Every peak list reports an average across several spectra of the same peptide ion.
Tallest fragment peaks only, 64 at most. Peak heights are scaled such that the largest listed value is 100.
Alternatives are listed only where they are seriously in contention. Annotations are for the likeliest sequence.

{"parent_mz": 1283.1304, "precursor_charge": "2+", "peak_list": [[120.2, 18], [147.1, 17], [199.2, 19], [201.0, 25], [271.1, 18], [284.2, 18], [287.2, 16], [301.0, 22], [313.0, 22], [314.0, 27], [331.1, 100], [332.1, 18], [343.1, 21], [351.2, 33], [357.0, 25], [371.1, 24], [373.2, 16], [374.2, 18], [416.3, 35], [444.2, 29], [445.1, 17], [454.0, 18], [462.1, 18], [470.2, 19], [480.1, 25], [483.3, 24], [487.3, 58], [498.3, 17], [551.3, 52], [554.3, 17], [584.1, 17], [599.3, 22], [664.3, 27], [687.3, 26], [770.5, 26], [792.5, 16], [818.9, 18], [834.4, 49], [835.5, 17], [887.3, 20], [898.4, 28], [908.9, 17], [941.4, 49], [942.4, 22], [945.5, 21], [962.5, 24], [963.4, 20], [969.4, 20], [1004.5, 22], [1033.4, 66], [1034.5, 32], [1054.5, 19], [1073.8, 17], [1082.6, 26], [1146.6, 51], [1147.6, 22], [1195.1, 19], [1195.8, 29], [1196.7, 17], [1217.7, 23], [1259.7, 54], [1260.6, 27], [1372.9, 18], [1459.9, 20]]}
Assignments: 331.1 (b3) | 1033.4 (y10) | 487.3 (a5) | 1259.7 (y12) | 551.3 (y5) | 1146.6 (y11) | 834.4 (y8) | 416.3 (a4) | 351.2 (y3) | 1034.5 (y10 13C) | 444.2 (b4) | 664.3 (y6) | 1260.6 (y12 13C) | 314.0 (b3-NH3) | 687.3 (b7) | 480.1 (y4) | 962.5 (y9) | 1147.6 (y11 13C) | 313.0 (b3-H2O) | 945.5 (y9-NH3) | 1459.9 (y14) | 887.3 (b9-NH3) | 199.2 (b2-NH3) | 462.1 (y4-H2O) | 147.1 (y1) | 498.3 (b5-NH3) | 554.3 (b6-H2O) | 835.5 (y8 13C)
Assignment: TNDIAGDGC(cam)TTSIILAQGLIAEGM(ox)K
Probability correct: 99%
Modified residues: carbamidomethylation on C9 and oxidation on M24 | Calculated monoisotopic mass: 2564.2462 Da | Backbone bonds with an ion: 14 of 24

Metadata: The biological material was derived from Zea mays. The spectra were recorded with HCD fragmentation. Fragment masses are of low resolution, good to about 0.5 m/z.